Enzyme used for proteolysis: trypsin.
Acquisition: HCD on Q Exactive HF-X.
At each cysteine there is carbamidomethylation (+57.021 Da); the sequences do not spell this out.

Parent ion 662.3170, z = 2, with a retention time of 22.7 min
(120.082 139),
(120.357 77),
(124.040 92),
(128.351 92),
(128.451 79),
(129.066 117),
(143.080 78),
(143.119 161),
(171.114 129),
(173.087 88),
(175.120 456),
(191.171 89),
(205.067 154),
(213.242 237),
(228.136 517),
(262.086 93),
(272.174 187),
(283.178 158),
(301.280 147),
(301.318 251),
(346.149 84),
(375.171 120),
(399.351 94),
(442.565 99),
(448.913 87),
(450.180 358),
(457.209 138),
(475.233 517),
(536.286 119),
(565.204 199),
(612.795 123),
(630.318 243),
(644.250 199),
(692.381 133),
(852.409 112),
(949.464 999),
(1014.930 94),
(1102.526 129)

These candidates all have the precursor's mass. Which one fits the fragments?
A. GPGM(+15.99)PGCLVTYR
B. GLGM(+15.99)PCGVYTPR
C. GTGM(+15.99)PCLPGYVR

Answer: B (GLGM(+15.99)PCGVYTPR). The b and y ions that match come to 1 for A, 10 for B and 1 for C.

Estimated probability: 99%
Assigned peaks:
y1	175.120
y2	272.174
y4	536.286
y6	692.381
y7	852.409
y8	949.464
y8^2+	475.233
b2	171.114
b3	228.136
b4	375.171
a2	143.119
precursor-CH4SO^2+	630.318
GM(+15.99) internal	205.067